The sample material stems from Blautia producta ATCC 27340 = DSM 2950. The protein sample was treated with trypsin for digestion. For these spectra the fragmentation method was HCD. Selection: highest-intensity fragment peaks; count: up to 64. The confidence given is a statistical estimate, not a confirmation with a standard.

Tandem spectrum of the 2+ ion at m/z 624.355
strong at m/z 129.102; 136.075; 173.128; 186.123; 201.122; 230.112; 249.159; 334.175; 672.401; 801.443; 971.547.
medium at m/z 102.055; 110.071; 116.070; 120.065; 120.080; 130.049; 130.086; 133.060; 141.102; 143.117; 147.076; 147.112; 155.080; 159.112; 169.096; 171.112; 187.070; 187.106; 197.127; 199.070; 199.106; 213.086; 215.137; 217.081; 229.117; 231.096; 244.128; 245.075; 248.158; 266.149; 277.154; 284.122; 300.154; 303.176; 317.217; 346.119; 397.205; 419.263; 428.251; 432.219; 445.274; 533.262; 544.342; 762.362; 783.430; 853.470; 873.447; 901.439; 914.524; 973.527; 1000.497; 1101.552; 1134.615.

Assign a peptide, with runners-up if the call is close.
1) LYGLEGAVQGIK, probability 0.99

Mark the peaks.
147.112	y1+
317.217	y3+
445.274	y4+
544.342	y5+
672.401	y7+
801.443	y8+
914.524	y9+
971.547	y10+
1134.615	y11+
277.154	b2+
334.175	b3+
129.102	y1-H2O+
130.086	y1-NH3+
428.251	y4-NH3+
783.430	y8-H2O+
249.159	a2+
143.117	int. GL-CO
171.112	int. GL
187.070	int. EG
300.154	int. GLE
102.055	imm. E
136.075	imm. Y

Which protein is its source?
TfoX/Sxy family protein (GXM18_25795, A0ABX6JEZ7), residues 53 to 64.